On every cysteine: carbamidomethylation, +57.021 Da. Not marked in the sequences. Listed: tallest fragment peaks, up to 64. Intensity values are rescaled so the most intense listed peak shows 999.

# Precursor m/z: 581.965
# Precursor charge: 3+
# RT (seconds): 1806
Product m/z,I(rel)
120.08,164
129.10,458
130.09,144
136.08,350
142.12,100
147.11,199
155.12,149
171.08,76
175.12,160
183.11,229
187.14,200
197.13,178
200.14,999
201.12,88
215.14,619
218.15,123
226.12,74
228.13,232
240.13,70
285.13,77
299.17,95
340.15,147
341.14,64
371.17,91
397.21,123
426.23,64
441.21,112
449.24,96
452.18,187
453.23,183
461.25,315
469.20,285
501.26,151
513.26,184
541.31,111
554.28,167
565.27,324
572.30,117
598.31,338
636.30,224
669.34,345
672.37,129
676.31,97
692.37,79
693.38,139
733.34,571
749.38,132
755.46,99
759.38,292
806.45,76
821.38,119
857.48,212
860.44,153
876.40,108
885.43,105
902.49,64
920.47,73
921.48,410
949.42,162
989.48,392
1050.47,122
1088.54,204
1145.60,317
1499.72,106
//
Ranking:
1. NLANDKVEYVHGWAK | 0.99
Molecular formula: C79H118N22O23
Monoisotopic mass: 1742.8740 Da
Intensity explained: 33%
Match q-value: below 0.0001
Source protein: Glutathione reductase (SMACR_04094, A0A8S8ZM05)
Protein positions: 141-155
Measured neutral mass: 1742.873 Da
Residues whose order the peaks leave open: N1-L2, N4-K6, Y9-V10, G12-W13
Peak assignments: 129.10: y1-H2O, 130.09: y1-NH3, 136.08: imm Y, 147.11: y1, 200.14: a2, 201.12: y2-NH3, 218.15: y2, 228.13: b2, 299.17: b3, 461.25: y4, 598.31: y5, 860.44: y7, 989.48: y8, 1088.54: y9, 1499.72: y13-NH3

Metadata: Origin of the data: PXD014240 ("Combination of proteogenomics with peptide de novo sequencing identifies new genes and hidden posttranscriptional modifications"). The sample originates from Sordaria macrospora. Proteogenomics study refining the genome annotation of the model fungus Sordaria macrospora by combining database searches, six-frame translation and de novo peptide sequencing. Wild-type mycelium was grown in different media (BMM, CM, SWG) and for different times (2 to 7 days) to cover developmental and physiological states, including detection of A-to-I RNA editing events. Conditions of this sample: strain: R19027 (wild type); genotype: wild type; genome: PRJNA391581; material: mycelium; time: 7 days; medium: BMM liquid medium; method: trypsin digestion, pH 8. The digest was prepared with trypsin.